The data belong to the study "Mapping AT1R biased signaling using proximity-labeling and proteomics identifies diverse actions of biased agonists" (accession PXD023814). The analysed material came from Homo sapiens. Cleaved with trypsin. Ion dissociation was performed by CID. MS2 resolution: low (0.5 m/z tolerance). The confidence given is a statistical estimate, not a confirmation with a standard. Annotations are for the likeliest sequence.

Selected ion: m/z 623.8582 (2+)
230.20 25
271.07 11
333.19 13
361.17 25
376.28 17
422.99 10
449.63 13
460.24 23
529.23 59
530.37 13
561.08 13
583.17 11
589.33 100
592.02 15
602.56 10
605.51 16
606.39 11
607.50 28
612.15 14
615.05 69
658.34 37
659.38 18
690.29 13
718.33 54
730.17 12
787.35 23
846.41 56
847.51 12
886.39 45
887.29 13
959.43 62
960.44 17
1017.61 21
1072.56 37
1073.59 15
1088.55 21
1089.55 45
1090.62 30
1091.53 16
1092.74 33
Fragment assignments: 529.23 [y4+]; 658.34 [y5+]; 787.35 [y6+]; 886.39 [y7+]; 361.17 [b1+]; 460.24 [b2+]; 589.33 [b3+]; 718.33 [b4+]; 846.41 [b5+]; 959.43 [b6+]; 1072.56 [b7+]; 271.07 [y2-NH3+]; 333.19 [a1+]; 690.29 [a4+]; 615.05 [p-H2O++]; 530.37 [y4+ 13C]; 659.38 [y5+ 13C]; 847.51 [b5+ 13C]; 887.29 [y7+ 13C]; 960.44 [b6+ 13C]; 1073.59 [b7+ 13C]
Ranked matches:
#1 [TMT6plex]-MVEEQLIR (confidence 99%)
Formula: C51[13C]4H96N13[15N]O16S; Precursor error: +5.2 ppm; Cleavages seen: 7 of 7; Taxon: Homo sapiens; Neutral mass: 1245.702 Da; Order taken from the database: none